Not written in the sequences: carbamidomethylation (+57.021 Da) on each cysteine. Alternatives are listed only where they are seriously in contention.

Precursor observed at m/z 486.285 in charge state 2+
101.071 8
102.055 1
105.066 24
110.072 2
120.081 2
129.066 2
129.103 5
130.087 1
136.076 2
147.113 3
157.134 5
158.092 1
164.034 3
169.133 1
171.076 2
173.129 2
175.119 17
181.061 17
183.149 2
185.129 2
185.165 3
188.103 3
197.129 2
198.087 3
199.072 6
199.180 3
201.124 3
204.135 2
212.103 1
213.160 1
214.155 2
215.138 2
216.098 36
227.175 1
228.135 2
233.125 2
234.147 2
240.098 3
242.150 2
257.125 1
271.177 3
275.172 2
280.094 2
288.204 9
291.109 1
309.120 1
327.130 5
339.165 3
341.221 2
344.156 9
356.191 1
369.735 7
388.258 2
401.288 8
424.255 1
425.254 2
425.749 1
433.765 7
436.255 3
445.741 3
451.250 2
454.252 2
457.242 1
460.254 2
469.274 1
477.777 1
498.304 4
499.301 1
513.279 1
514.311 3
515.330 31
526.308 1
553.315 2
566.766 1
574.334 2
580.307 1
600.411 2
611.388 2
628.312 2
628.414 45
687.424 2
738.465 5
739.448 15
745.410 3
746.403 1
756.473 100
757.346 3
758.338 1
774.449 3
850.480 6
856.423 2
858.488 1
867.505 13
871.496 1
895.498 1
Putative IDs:
1) SQQLNLLR	99%
Monoisotopic mass: 970.5560 Da
Explained intensity: 65%
Bonds covered: 6 of 7
From protein: Sigma-54 dependent transcriptional regulator (VC_0665, Q9KU59)
Peak labels: 101.071 (imm. Q); 158.092 (y1-NH3); 175.119 (y1); 188.103 (a2); 198.087 (b2-H2O); 199.072 (b2-NH3); 199.180 (int(LL-CO)); 214.155 (int(QL-CO)); 216.098 (b2); 227.175 (int(LL)); 228.135 (int(LN)); 242.150 (int(QL)); 257.125 (int(QQ)); 271.177 (y2-NH3); 288.204 (y2); 327.130 (b3-NH3); 341.221 (int(LNL)); 344.156 (b3); 356.191 (int(QLN)); 401.288 (y3); 457.242 (b4); 469.274 (int(QLNL)); 477.777 (p-NH3^2); 498.304 (y4-NH3); 515.330 (y4); 611.388 (y5-NH3); 628.414 (y5); 739.448 (y6-NH3); 756.473 (y6); 867.505 (y7-NH3)

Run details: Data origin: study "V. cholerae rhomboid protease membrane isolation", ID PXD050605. The sample was sourced from Vibrio cholerae O1 biovar El Tor str. N16961. Sample conditions: strain: N16961; material: membrane fraction; fraction: gel band 10. Cleavage enzyme: trypsin. Spectra from Orbitrap Fusion Lumos.